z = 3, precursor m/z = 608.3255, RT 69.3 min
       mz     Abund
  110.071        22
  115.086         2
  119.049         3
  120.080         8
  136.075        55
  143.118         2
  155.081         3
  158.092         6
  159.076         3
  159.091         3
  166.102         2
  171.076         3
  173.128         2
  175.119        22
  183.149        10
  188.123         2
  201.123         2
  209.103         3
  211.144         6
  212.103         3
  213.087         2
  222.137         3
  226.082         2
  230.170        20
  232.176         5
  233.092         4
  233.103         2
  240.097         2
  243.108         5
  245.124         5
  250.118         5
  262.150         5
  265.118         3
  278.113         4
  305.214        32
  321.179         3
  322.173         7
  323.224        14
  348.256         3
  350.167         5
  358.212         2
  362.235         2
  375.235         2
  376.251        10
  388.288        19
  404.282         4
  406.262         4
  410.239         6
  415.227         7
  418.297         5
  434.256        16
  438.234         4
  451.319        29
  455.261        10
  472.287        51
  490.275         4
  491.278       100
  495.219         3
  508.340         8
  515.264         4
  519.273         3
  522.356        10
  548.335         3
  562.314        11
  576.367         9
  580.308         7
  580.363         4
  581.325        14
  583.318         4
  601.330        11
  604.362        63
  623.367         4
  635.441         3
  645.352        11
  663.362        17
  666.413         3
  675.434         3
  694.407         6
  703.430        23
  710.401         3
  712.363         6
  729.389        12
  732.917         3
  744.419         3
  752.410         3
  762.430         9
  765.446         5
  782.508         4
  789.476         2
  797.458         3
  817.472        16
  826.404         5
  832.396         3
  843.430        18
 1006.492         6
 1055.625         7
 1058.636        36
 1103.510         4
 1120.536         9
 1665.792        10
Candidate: [TMTpro]-ADIVNYNQEPLSR
Reliability: 99%
Mods: a TMTpro tag on the N-terminus
Elemental formula: C73[13C]7H128N20[15N]2O26
Matched intensity: 55%
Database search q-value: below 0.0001
From protein: Ras-related protein Rab-28 (Rab28, Q99KL7)
Position in protein: 196-208
Organism: Mus musculus
Order not shown by the fragments: none
Annotation:
immonium Y: 136.075
y1-NH3+: 158.092
internal-LS-CO: 173.128
y1+: 175.119
internal-PL-CO: 183.149
y3++: 188.123
internal-LS: 201.123
internal-PL: 211.144
internal-NQ: 243.108
y2-NH3+: 245.124
internal-NY-CO: 250.118
y2+: 262.150
internal-NY: 278.113
cleaved tag: 305.214
a1+: 348.256
y3-NH3+: 358.212
y3+: 375.235
b1+: 376.251
y4-NH3+: 455.261
y4+: 472.287
b2+: 491.278
a3+: 576.367
y5-H2O+: 583.318
y5+: 601.330
b3+: 604.362
a4+: 675.434
b4+: 703.430
y6-NH3+: 712.363
y6+: 729.389
a5+: 789.476
b5+: 817.472
y7-NH3+: 826.404
y7+: 843.430
y8+: 1006.492
y9-NH3+: 1103.510
y9+: 1120.536
Probable second peptide in the scan: [TMTpro]-EGATVYATGTHALVEDGK[TMTpro], 4+, precursor 607.58. Ions: y1+ 451.319, y2+ 508.340, b3+ 562.314, y3+ 623.367, b4+ 663.362, y4+ 752.410, b5+ 762.430

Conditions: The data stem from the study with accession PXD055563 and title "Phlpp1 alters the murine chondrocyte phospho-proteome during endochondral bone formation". organism=Mus musculus. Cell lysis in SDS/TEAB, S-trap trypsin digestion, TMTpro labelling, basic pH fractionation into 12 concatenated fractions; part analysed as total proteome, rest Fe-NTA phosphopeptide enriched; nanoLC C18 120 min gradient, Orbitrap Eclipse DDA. Sample conditions: material: chondrocytes; extract: total protein (unenriched); fraction: 09. Protease used: trypsin.